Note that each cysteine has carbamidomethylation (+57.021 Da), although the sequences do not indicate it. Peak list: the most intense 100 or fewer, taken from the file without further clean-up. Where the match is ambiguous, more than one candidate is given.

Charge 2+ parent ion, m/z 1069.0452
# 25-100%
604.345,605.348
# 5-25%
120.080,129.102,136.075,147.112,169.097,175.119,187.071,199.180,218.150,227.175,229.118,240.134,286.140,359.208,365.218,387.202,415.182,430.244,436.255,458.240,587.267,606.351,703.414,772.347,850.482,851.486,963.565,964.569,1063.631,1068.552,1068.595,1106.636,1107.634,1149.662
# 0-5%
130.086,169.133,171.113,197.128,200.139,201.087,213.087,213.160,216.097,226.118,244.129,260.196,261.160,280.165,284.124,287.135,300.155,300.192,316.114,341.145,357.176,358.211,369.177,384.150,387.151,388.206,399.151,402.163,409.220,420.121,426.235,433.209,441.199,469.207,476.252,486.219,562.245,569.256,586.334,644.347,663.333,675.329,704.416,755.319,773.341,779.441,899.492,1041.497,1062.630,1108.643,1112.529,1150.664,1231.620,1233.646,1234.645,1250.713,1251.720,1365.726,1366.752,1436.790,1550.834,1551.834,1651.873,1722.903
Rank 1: DAVEATNAN(deam)TSVIFVPAAFAK - confident
Matched intensity: 69%
Cleavages seen: 18 of 20
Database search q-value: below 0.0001
From protein: Succinate--CoA ligase [ADP-forming] subunit alpha (sucD, A0A0H5B3L8)
Location: 59-79
Species: Prevotella intermedia
Neutral mass: 2136.076 Da
Peak identities: 120.080 (immonium F), 129.102 (y1-H2O), 130.086 (y1-NH3), 147.112 (y1), 169.097 (internal PA), 169.133 (internal VP-CO), 171.113 (internal AV), 187.071 (b2), 197.128 (internal VP), 200.139 (y2-H2O), 201.087 (internal EA), 213.160 (internal VI), 216.097 (internal TN), 218.150 (y2), 229.118 (internal VE), 240.134 (internal PAA), 261.160 (internal IF), 286.140 (b3), 287.135 (internal ATN), 300.155 (internal AVE), 300.192 (internal SVI), 365.218 (y3), 387.202 (internal PAAF), 388.206 (internal PAAF iso1), 402.163 (internal TNAN(deam)), 415.182 (b4), 436.255 (y4), 458.240 (internal PAAFA), 486.219 (b5), 569.256 (b6-H2O), 587.267 (b6), 604.345 (y6), 605.348 (y6 iso1), 606.351 (y6 iso2), 703.414 (y7), 704.416 (y7 iso1), 755.319 (b8-NH3), 772.347 (b8), 850.482 (y8), 851.486 (y8 iso1), 963.565 (y9), 964.569 (y9 iso1), 1062.630 (y10), 1063.631 (y10 iso1), 1149.662 (y11), 1150.664 (y11 iso1), 1250.713 (y12), 1436.790 (y14), 1651.873 (y16), 1722.903 (y17)

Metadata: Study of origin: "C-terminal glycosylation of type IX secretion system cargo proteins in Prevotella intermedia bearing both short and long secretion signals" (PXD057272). The sample under study is from Prevotella intermedia ATCC 25611 = DSM 20706. Sample details: strain: ATCC 25611; medium: brain-heart infusion and tryptic soy broth with hemin, vitamin K and cysteine; time: 24 h growth. The proteins were cleaved with trypsin. Analysis was carried out on Orbitrap Fusion Lumos.